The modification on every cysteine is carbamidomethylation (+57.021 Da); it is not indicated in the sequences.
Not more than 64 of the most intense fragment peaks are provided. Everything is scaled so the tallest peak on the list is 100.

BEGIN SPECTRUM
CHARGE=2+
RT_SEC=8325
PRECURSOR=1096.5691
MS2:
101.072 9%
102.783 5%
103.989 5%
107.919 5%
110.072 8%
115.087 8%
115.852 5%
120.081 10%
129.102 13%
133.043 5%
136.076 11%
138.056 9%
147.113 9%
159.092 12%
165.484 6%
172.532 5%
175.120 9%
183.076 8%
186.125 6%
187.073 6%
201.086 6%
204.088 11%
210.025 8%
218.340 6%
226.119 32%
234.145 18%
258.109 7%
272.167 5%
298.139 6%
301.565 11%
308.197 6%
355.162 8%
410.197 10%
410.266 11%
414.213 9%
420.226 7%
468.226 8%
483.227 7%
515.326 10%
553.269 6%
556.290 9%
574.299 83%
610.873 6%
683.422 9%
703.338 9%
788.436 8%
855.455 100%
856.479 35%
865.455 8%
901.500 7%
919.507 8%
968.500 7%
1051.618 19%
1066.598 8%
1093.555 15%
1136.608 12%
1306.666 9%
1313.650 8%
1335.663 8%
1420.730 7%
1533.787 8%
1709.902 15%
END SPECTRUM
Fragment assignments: 147.113: y_1+, 234.145: y_2+, 420.226: y_3+, 574.299: y_5+, 788.436: y_7+, 901.500: y_8+, 1709.902: y_15+, 855.455: y_15++, 187.073: b_2+, 258.109: b_3+, 355.162: b_4+, 483.227: b_5+, 129.102: y_1-H2O+, 556.290: y_5-H2O+, 298.139: int EAP, 308.197: int PPI, 468.226: int PPIC, 101.072: immonium Q, 133.043: immonium C(cam), 159.092: immonium W
Rank 1: GEAPQPPICNLNITLPGWSK, 90%
PTMs: only the fixed ones | Error: +6.4 ppm | Matched intensity: 46% | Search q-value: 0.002 | From protein: Ankyrin (DPMN_032705, A0A9D4RI74) | Location: 455-474

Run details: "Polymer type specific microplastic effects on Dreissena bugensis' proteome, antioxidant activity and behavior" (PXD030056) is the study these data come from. Species: Dreissena rostriformis bugensis. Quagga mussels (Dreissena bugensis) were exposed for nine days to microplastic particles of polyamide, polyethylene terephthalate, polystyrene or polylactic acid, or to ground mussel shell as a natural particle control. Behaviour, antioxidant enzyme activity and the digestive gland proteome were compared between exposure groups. Sample conditions: material: digestive gland. The digest was prepared with trypsin. Measured on Q Exactive HF-X.